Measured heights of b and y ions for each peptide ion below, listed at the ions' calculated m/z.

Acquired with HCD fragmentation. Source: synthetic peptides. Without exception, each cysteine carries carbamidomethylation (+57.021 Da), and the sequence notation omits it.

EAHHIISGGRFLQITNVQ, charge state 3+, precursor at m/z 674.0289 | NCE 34
147.076 100 y(1)
246.145 10 y(2)
338.146 29 b(3)
475.205 20 b(4)
588.289 17 b(5)
603.312 5 b(11)^2+
659.854 8 b(12)^2+
660.357 4 y(12)^2+
701.373 7 b(6)
702.378 2 y(6)
723.884 39 b(13)^2+
780.426 10 b(14)^2+
788.405 7 b(7)
815.462 3 y(7)
830.950 7 b(15)^2+
887.971 16 b(16)^2+

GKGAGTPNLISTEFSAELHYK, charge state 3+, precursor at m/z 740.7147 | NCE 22
147.113 26 y(1)
186.124 58 b(2)
310.176 24 y(2)
398.719 35 b(9)^2+
447.235 26 y(3)
455.261 17 b(10)^2+
472.251 34 b(6)
497.753 24 y(8)^2+
612.798 23 y(10)^2+
613.822 28 b(13)^2+
656.314 43 y(11)^2+
683.347 21 b(8)
687.357 28 b(14)^2+
689.362 24 y(5)
712.856 52 y(12)^2+
730.873 50 b(15)^2+
760.399 40 y(6)
796.431 77 b(9)
847.431 86 y(7)
874.946 54 y(15)^2+
909.515 26 b(10)
953.981 34 y(17)^2+
955.984 25 b(19)^2+
989.499 54 y(18)^2+
994.499 100 y(8)
1018.010 66 y(19)^2+
1123.542 29 y(9)
1311.622 60 y(11)

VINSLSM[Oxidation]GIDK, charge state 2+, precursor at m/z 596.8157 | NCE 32
147.113 8 y(1)
213.160 43 b(2)
262.140 10 y(2)
327.203 10 b(3)
375.224 2 y(3)
414.235 7 b(4)
432.245 14 y(4)
527.319 2 b(5)
547.282 5 y(10)^2+
579.281 10 y(5)
666.313 47 y(6)
779.397 19 y(7)
818.408 2 b(8)
866.429 36 y(8)
980.472 100 y(9)
1093.556 6 y(10)

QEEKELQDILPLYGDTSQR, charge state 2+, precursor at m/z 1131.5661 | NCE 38
175.119 14 y(1)
258.108 9 b(2)
303.178 4 y(2)
387.151 5 b(3)
390.210 6 y(3)
491.257 55 y(4)
515.246 3 b(4)
606.284 4 y(5)
644.289 7 b(5)
663.306 17 y(6)
757.373 7 b(6)
826.369 14 y(7)
939.453 6 y(8)
1000.458 1 b(8)
1036.506 100 y(9)
1067.537 3 y(18)^2+
1113.542 2 b(9)
1149.590 28 y(10)
1262.674 23 y(11)
1377.701 16 y(12)
1505.759 8 y(13)
1618.844 7 y(14)
1747.886 3 y(15)

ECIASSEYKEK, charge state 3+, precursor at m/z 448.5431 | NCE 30
147.113 30 y(1)
276.155 8 y(2)
290.081 13 b(2)
392.198 21 y(6)^2+
404.250 16 y(3)
435.714 82 y(7)^2+
471.232 100 y(8)^2+
527.774 33 y(9)^2+
567.314 37 y(4)
607.790 5 y(10)^2+
696.356 20 y(5)
783.388 41 y(6)
870.420 55 y(7)
941.457 35 y(8)

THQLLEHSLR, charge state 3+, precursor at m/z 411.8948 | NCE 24
175.119 12 y(1)
239.114 100 b(2)
256.651 57 y(4)^2+
288.203 10 y(2)
297.174 1 b(5)^2+
321.172 9 y(5)^2+
367.172 25 b(3)
375.235 83 y(3)
377.714 18 y(6)^2+
430.225 15 b(7)^2+
434.256 31 y(7)^2+
473.741 5 b(8)^2+
480.257 41 b(4)
498.285 65 y(8)^2+
512.294 69 y(4)
566.815 19 y(9)^2+
593.341 20 b(5)
641.337 39 y(5)
722.383 17 b(6)
754.421 25 y(6)
867.505 4 y(7)

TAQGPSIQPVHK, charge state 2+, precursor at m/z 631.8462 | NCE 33
147.113 15 y(1)
173.092 29 b(2)
284.172 41 y(2)
301.151 10 b(3)
358.172 10 b(4)
383.240 4 y(3)
453.264 14 y(8)^2+
480.293 91 y(4)
481.775 10 y(9)^2+
545.804 6 y(10)^2+
608.352 16 y(5)
721.436 17 y(6)
783.400 4 b(8)
808.468 18 y(7)
905.520 56 y(8)
962.542 100 y(9)
1090.600 6 y(10)
1116.580 5 b(11)

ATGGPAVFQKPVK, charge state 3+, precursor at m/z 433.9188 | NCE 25
147.113 5 y(1)
173.092 19 b(2)
230.114 1 b(3)
246.181 1 y(2)
287.135 1 b(4)
300.197 1 y(5)^2+
343.234 8 y(3)
373.732 3 y(6)^2+
384.188 1 b(5)
423.266 2 y(7)^2+
455.225 1 b(6)
458.784 2 y(8)^2+
471.329 4 y(4)
507.311 33 y(9)^2+
535.821 17 y(10)^2+
554.293 1 b(7)
564.332 100 y(11)^2+
577.322 1 b(12)^2+
599.388 6 y(5)
614.856 23 y(12)^2+
746.456 26 y(6)
845.524 11 y(7)
916.561 4 y(8)
1013.614 1 y(9)
1070.636 1 y(10)

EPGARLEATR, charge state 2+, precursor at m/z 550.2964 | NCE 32
175.119 5 y(1)
227.103 1 b(2)
276.167 1 y(2)
347.204 4 y(3)
373.219 1 y(6)^2+
408.738 1 y(7)^2+
437.249 1 y(8)^2+
476.246 2 y(4)
485.775 100 y(9)^2+
589.330 4 y(5)
624.346 1 b(6)
753.389 2 b(7)
824.426 1 b(8)
925.474 2 b(9)

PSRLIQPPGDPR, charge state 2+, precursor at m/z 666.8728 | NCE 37
175.119 16 y(1)
185.092 1 b(2)
272.172 100 y(2)
341.193 3 b(3)
348.214 1 b(6)^2+
396.740 1 b(7)^2+
454.277 1 b(4)
541.273 1 y(5)
567.361 2 b(5)
638.326 2 y(6)
695.420 6 b(6)
766.384 1 y(7)
792.473 1 b(7)
879.468 1 y(8)
946.547 1 b(9)
992.552 1 y(9)
1061.574 47 b(10)

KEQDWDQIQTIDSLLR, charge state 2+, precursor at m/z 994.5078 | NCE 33
175.119 42 y(1)
258.145 11 b(2)
288.203 16 y(2)
386.203 24 b(3)
401.287 8 y(3)
488.319 100 y(4)
501.230 56 b(4)
603.346 43 y(5)
687.310 16 b(5)
716.430 22 y(6)
802.337 41 b(6)
817.478 55 y(7)
865.939 4 y(14)^2+
930.395 16 b(7)
945.536 87 y(8)
1043.479 18 b(8)
1058.620 48 y(9)
1171.538 7 b(9)
1186.679 53 y(10)
1301.706 40 y(11)
1487.785 25 y(12)
1500.697 4 b(12)
1602.812 8 y(13)

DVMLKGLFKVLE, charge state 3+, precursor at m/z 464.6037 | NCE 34
148.060 100 y(1)
215.103 26 b(2)
261.145 33 y(2)
467.292 31 y(8)^2+
488.308 15 y(4)
523.834 16 y(9)^2+
589.354 42 y(10)^2+
635.376 13 y(5)
805.482 24 y(7)
933.577 17 y(8)

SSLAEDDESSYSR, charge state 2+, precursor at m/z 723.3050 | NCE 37
175.071 22 b(2)
175.119 26 y(1)
262.151 14 y(2)
288.155 29 b(3)
359.193 8 b(4)
425.214 14 y(3)
512.246 20 y(4)
599.278 55 y(5)
728.321 66 y(6)
843.348 63 y(7)
958.375 86 y(8)
1087.417 89 y(9)
1158.455 100 y(10)
1271.539 10 y(11)